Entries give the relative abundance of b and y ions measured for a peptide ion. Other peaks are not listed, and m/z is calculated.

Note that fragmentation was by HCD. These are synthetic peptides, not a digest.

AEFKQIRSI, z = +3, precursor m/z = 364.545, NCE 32
132.102	3	y1
201.087	9	b2
219.134	4	y2
372.740	13	y6 2+
375.235	23	y3
446.274	6	y7 2+
488.319	38	y4
616.378	100	y5
744.473	24	y6
891.541	2	y7

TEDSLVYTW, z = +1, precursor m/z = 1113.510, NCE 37
205.097	24	y1
231.098	100	b2
306.145	27	y2
346.124	76	b3
433.157	47	b4
546.241	13	b5
645.309	3	b6

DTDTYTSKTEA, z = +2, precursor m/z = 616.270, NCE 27
217.082	85	b2
219.098	7	y2
320.145	12	y3
332.109	34	b3
400.195	3	y7 2+
433.157	72	b4
448.240	21	y4
450.719	2	y8 2+
456.701	3	b8 2+
507.225	5	b9 2+
508.233	3	y9 2+
535.272	45	y5
558.756	2	y10 2+
571.746	9	b10 2+
596.220	11	b5
636.320	100	y6
697.268	9	b6
784.300	3	b7
799.383	64	y7
900.431	29	y8
912.395	4	b8
1013.442	15	b9
1015.458	34	y9
1142.485	4	b10

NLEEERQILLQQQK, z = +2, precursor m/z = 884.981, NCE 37
147.113	39	y1
228.134	46	b2
275.171	30	y2
357.177	21	b3
403.230	16	y3
450.215	24	b7 2+
486.219	8	b4
506.757	14	b8 2+
531.289	19	y4
563.299	7	b9 2+
577.854	3	y9 2+
615.262	4	b5
619.841	3	b10 2+
642.375	3	y10 2+
644.373	27	y5
683.870	1	b11 2+
706.896	4	y11 2+
757.457	12	y6
771.363	37	b6
870.541	4	y7
899.422	56	b7
1012.506	73	b8
1125.590	100	b9
1154.700	3	y9
1238.674	83	b10
1283.743	6	y10
1366.733	63	b11
1412.786	8	y11
1494.791	27	b12
1541.828	7	y12
1622.850	5	b13

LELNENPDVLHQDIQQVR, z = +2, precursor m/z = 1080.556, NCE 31
175.119	49	y1
243.134	71	b2
274.187	16	y2
356.218	13	b3
402.246	16	y3
470.261	16	b4
530.305	27	y4
568.812	5	y9 2+
599.304	29	b5
618.346	5	y10 2+
643.389	64	y5
713.346	24	b6
724.386	36	y12 2+
758.416	40	y6
781.408	13	y13 2+
845.929	4	y14 2+
886.474	65	y7
925.426	9	b8
1023.533	100	y8
1136.617	73	y9
1235.686	25	y10
1274.638	13	b11
1350.712	11	y11
1447.765	75	y12
1517.723	5	b13
1561.808	13	y13
1690.851	4	y14

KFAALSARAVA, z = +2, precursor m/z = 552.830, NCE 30
276.171	16	b2
347.208	9	b3
418.245	8	b4
423.253	4	b8 2+
458.772	5	b9 2+
487.299	8	y5
508.306	29	b10 2+
531.329	7	b5
574.331	28	y6
687.415	37	y7
758.452	39	y8
829.489	100	y9
845.499	3	b8
976.557	83	y10

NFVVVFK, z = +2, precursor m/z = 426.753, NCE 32
147.113	33	y1
262.119	18	b2
294.181	100	y2
361.187	11	b3
393.250	49	y3
492.318	86	y4
591.386	50	y5
738.455	8	y6

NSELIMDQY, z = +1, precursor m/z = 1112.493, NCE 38
182.081	3	y1
202.082	78	b2
310.140	3	y2
331.125	100	b3
444.209	23	b4
557.293	1	b5